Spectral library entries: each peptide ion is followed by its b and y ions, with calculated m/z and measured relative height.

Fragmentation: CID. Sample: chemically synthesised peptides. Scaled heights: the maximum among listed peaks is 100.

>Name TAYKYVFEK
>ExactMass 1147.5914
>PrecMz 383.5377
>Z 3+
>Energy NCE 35
488.761  100 y7^2, 524.279  18 y8^2, 173.092  9 b2, 423.224  9 y3,
363.695  3 b6^2, 685.356  3 y5, 522.292  2 y4, 336.155  1 b3,
407.229  1 y6^2
END

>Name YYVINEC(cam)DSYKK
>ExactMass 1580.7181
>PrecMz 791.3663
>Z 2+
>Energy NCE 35
1043.446  100 y8, 1156.530  71 y9, 628.303  63 y10^2, 327.134  47 b2,
782.372  44 b6, 426.202  30 b3, 1255.599  30 y10, 709.835  26 y11^2,
929.403  24 y7, 525.303  20 y4, 578.769  16 y9^2, 800.361  12 y6,
1057.430  10 b8, 640.330  8 y5, 1435.620  8 b11, 522.227  7 y8^2,
539.286  4 b4, 438.271  3 y3, 942.403  3 b7, 1144.462  3 b9,
1307.525  3 b10, 275.208  2 y2, 653.329  2 b5, 1418.662  2 y11
END

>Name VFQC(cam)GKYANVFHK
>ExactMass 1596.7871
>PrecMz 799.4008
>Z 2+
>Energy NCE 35
726.348  100 b12^2, 878.452  87 y7, 1314.630  72 b11, 749.867  67 y12^2,
1063.568  52 y9, 1223.599  48 y10, 715.389  46 y6, 1167.562  41 b10,
431.240  33 y3, 612.303  30 y10^2, 644.352  28 y5, 883.413  26 b7,
676.332  24 y11^2, 1068.493  22 b9, 720.350  20 b6, 954.450  20 b8,
284.172  17 y2, 1006.547  17 y8, 535.233  15 b4, 375.203  13 b3,
530.309  13 y4, 592.255  11 b5, 1451.689  11 b12, 657.819  9 b11^2,
1351.658  9 y11, 584.284  7 b10^2, 247.144  4 b2, 532.288  4 y9^2,
534.750  4 b9^2, 439.730  2 y7^2
END

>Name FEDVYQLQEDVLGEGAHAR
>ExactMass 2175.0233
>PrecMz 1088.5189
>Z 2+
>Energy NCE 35
697.338  100 y7, 810.422  60 y8, 1024.517  52 y10, 1281.618  52 y12,
1394.702  52 y13, 1153.560  50 y11, 909.490  39 y9, 511.274  37 y5,
892.950  37 y16^2, 843.416  23 y15^2, 950.463  22 y17^2, 895.420  19 b7,
1522.761  19 y14, 1685.824  14 y15, 640.316  13 y6, 1023.478  13 b8,
1267.548  13 b10, 1366.616  13 b11, 1479.700  13 b12, 1665.764  10 b14,
383.215  9 y3, 782.336  9 b6, 1152.521  9 b9, 392.145  7 b3,
454.252  6 y4, 654.277  5 b5, 761.884  5 y14^2, 1014.985  5 y18^2,
491.214  4 b4, 1536.722  4 b13, 1930.882  4 b17, 1793.823  3 b16,
455.249  2 y9^2, 641.313  2 y12^2, 1722.786  2 b15
END

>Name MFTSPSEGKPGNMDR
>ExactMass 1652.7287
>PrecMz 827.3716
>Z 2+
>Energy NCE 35
689.304  100 y6, 1187.547  46 y11, 874.420  31 y8, 594.277  28 y11^2,
688.317  27 y13^2, 637.793  23 y12^2, 761.851  18 y14^2, 965.440  16 b9,
1479.624  9 b14, 1274.579  7 y12, 592.251  6 y5, 780.323  6 b7,
1003.463  6 y9, 1090.495  6 y10, 1375.627  5 y13, 279.116  3 b2,
380.164  3 b3, 421.186  3 y3, 502.235  2 y9^2, 531.750  2 b10^2,
837.345  2 b8, 535.229  1 y4, 564.249  1 b5, 651.281  1 b6,
1062.492  1 b10
END

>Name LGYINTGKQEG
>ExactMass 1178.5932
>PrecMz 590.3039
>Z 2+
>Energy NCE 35
552.788  100 b10^2, 733.348  62 y7, 334.176  36 b3, 518.257  29 y5,
619.305  28 y6, 975.526  23 b9, 505.251  21 y9^2, 533.762  20 y10^2,
847.467  19 b8, 488.267  18 b9^2, 561.303  17 b5, 846.432  16 y8,
447.260  15 b4, 461.235  8 y4, 662.351  7 b6, 333.140  5 y3,
1066.516  4 y10, 205.082  3 y2, 310.156  2 y6^2, 424.237  2 b8^2,
719.372  2 b7, 423.719  1 y8^2, 1009.495  1 y9
END

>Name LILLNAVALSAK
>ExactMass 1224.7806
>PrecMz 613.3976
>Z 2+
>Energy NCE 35
500.314  100 y10^2, 773.452  56 y8, 886.536  55 y9, 999.620  37 y10,
227.175  31 b2, 340.259  29 b3, 556.856  23 y11^2, 443.771  16 y9^2,
1079.682  15 b11, 453.344  9 b4, 659.409  9 y7, 387.229  7 y8^2,
588.372  6 y6, 489.303  5 y5, 737.492  5 b7, 294.689  4 y6^2,
567.386  2 b5, 1112.704  2 y11, 638.424  1 b6, 1008.645  1 b10
END

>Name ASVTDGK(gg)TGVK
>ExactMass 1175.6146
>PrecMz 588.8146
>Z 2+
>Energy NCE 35
509.780  100 y9^2, 919.484  86 y8, 703.410  74 y6, 818.437  62 y7,
460.246  40 y8^2, 404.250  35 y4, 1030.516  27 b10, 359.193  25 b4,
773.379  23 b7, 553.296  22 y10^2, 474.219  21 b5, 303.203  19 y3,
874.427  14 b8, 646.388  8 y5, 931.448  8 b9, 437.717  7 b8^2,
246.181  5 y2, 258.145  5 b3, 515.762  5 b10^2, 531.241  5 b6,
1018.553  4 y9, 323.698  2 y5^2, 387.193  2 b7^2, 466.228  1 b9^2
END

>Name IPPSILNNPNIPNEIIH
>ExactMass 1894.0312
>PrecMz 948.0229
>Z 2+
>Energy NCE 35
891.481  100 y16^2, 722.383  96 y6, 1173.663  79 b11, 1046.563  64 y9,
849.483  23 b8, 1684.902  22 y15, 1274.649  20 y11, 1387.733  19 y12,
1160.606  17 y10, 1739.969  14 b16, 1060.579  13 b10, 508.313  12 b5,
842.954  10 y15^2, 1626.885  10 b15, 621.397  9 b6, 735.440  9 b7,
835.467  7 y7, 1513.801  6 b14, 395.229  4 b4, 1500.817  3 y13,
382.245  2 y3, 1587.849  2 y14, 269.161  1 y2, 511.287  1 y4,
625.330  1 y5, 1384.758  1 b13
END

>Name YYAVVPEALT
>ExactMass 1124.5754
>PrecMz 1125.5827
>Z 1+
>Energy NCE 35
1006.524  100 b9, 530.282  63 y5, 893.440  28 b8, 596.308  10 b5,
629.350  9 y6, 497.239  4 b4, 728.419  3 y7, 799.456  3 y8,
822.403  3 b7, 433.229  2 y4, 398.171  1 b3, 693.361  1 b6
END

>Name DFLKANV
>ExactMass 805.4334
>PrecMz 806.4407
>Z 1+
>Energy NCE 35
689.362  100 b6, 691.414  89 y6, 575.319  84 b5, 376.187  41 b3,
431.261  37 y4, 504.282  29 b4, 263.103  27 b2, 544.345  18 y5
END